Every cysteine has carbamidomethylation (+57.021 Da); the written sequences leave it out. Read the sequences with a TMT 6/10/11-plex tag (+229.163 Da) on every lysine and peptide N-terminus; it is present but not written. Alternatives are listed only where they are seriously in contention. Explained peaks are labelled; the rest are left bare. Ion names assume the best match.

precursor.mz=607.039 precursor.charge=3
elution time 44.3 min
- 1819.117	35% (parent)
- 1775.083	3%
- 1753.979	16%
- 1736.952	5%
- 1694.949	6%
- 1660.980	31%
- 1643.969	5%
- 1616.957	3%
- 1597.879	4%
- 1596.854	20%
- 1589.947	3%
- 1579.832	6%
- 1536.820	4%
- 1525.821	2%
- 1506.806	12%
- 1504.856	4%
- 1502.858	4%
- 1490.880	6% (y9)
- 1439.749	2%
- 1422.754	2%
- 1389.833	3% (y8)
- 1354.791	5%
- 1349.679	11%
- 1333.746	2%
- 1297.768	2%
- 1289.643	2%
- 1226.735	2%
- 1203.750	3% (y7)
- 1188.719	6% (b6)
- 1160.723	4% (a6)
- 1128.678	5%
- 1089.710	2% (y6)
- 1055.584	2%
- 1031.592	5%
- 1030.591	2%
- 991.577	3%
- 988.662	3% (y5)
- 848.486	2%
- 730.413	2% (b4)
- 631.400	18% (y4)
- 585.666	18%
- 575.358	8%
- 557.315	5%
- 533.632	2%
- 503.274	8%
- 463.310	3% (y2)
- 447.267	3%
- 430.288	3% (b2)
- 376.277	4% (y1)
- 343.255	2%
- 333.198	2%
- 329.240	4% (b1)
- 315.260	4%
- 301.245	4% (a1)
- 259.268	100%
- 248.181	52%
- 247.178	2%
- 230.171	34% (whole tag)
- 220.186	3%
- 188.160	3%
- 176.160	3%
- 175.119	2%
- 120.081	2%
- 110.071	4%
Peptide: VTWNTKPASK
Reliability: 90%
Also possible: none
Chemical formula: C75[13C]12H142N17[15N]3O21
Theoretical neutral mass: 1818.0972 Da
Protein's organism: Bacillus subtilis
Observed mass: 1818.095 Da

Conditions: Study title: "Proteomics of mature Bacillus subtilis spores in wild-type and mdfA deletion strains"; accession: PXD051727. Sample: Bacillus subtilis PY79. Recorded for this sample: strain: PY79; material: mature spores; extract: high pH reversed-phase peptide fraction; fraction: 8. Cleavage enzyme: trypsin. The spectra were recorded on Orbitrap Fusion.